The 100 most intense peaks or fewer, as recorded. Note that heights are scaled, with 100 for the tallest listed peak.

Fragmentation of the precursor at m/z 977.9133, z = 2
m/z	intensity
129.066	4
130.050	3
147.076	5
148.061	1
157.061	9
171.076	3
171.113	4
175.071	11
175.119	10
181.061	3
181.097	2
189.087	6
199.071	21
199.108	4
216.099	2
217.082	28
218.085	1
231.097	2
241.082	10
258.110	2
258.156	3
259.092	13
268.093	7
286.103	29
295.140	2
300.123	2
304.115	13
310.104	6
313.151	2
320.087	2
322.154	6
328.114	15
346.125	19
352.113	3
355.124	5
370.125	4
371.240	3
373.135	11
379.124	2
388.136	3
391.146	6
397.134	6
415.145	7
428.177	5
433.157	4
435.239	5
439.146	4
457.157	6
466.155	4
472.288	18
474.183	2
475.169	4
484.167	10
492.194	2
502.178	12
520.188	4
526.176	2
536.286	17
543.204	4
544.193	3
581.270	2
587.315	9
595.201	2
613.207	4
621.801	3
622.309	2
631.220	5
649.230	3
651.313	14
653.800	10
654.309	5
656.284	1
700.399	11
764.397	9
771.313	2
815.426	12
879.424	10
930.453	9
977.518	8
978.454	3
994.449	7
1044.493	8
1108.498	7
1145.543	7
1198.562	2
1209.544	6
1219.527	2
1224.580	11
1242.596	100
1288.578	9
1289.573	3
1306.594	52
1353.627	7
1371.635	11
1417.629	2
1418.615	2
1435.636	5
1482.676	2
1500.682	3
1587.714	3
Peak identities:
147.076 → a2
157.061 → b2-H2O
175.071 → b2
175.119 → y1
258.156 → y2-CH4SO
286.103 → b3-H2O
295.140 → PTN-H2O internal
304.115 → b3
313.151 → PTN internal
322.154 → y2
328.114 → ESE-H2O internal
346.125 → ESE internal
371.240 → y3-CH4SO
373.135 → b4-H2O
391.146 → b4
428.177 → PTND internal
433.157 → SESE internal
435.239 → y3
472.288 → y4-CH4SO
475.169 → ESEE internal
492.194 → a5
502.178 → b5-H2O
520.188 → b5
536.286 → y4
543.204 → PTNDD internal
587.315 → y5-CH4SO
621.801 → y11-CH4SO^2
631.220 → b6-H2O
649.230 → b6
651.313 → y5
653.800 → y11^2
656.284 → PTNDDI internal
700.399 → y6-CH4SO
764.397 → y6
815.426 → y7-CH4SO
879.424 → y7
930.453 → y8-CH4SO
994.449 → y8
1044.493 → y9-CH4SO
1108.498 → y9
1145.543 → y10-CH4SO
1209.544 → y10
1242.596 → y11-CH4SO
1288.578 → y11-H2O
1289.573 → y11-H2O 13C
1306.594 → y11
1371.635 → y12-CH4SO
1417.629 → y12-H2O
1418.615 → y12-NH3
1435.636 → y12
1500.682 → y13-CH4SO
1587.714 → y14-CH4SO
Match: SSESEEPTNDDIDTLM[+15.9949]R
How sure: very high, 99%
Modified residues: oxidation on M16
Calculated mass: 1953.8109 Da
Error: +0.6 ppm
Intensity explained: 70%
Neutral mass: 1953.812 Da
Residues the ladder does not order: none

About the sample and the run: Organisms in this study: Spodoptera frugiperda and Trichoplusia ni. Recorded for this sample: strain: Sf21; material: cells; extract: tryptic peptides, high pH reversed-phase prefractionated; method: MaxQuant Andromeda peak list, HCD FTMS. Enzymatic digestion was performed using trypsin. Fragments with a clear isotope pattern were recalculated as singly charged ions.